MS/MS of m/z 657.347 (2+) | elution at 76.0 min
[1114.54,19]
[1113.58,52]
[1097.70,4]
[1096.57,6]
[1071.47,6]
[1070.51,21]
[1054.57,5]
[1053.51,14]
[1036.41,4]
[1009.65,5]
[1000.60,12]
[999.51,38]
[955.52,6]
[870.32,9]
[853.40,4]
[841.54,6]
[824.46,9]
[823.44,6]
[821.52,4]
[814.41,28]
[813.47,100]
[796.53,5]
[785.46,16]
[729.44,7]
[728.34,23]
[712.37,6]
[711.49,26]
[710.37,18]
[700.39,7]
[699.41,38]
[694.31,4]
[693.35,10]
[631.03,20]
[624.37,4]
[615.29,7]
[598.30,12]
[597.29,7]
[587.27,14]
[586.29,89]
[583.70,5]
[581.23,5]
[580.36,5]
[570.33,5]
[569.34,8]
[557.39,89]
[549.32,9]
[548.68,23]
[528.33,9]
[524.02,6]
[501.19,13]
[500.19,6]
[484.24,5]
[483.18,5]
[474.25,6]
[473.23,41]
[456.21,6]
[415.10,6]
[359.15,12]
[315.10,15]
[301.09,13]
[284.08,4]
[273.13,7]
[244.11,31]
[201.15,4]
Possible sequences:
1) SINWNIINDPK | near certain
Mods: none | Elemental formula: C59H92N16O18 | Monoisotopic mass: 1312.6776 Da | Cleavages seen: 8 of 10 | From protein: ribonucleoside-diphosphate reductase (nrdF, Q601P5) | Species: Mesomycoplasma hyopneumoniae | Neutral mass: 1312.679 Da | Order taken from the database: S1-I2, P10-K11
Ions assigned: 244.11 y2, 359.15 y3, 473.23 y4, 586.29 y5, 699.41 y6, 813.47 y7, 999.51 y8, 1113.58 y9, 557.39 y9^2+, 201.15 b2, 315.10 b3, 501.19 b4, 615.29 b5, 728.34 b6, 841.54 b7, 955.52 b8, 1070.51 b9, 456.21 y4-NH3, 569.34 y5-NH3, 1096.57 y9-NH3, 483.18 b4-H2O, 597.29 b5-H2O, 598.30 b5-NH3, 710.37 b6-H2O, 823.44 b7-H2O, 824.46 b7-NH3, 1053.51 b9-NH3, 474.25 y4 isotope, 587.27 y5 isotope, 729.44 b6 isotope, 814.41 y7 isotope, 1000.60 y8 isotope, 1054.57 b9-NH3 isotope, 1071.47 b9 isotope, 1097.70 y9-NH3 isotope, 1114.54 y9 isotope

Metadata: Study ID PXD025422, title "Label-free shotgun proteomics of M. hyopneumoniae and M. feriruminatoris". The study's record names Mesomycoplasma hyopneumoniae 232 and Mycoplasma feriruminatoris. Experimental condition: strain: 232; material: cells; medium: Hayflick medium without glucose with 0.5% sodium pyruvate; time: 48 h growth. The proteins had been digested by trypsin. Tandem mass spectra were obtained on LTQ Orbitrap Velos by means of CID fragmentation. Fragment tolerance: 0.5 m/z.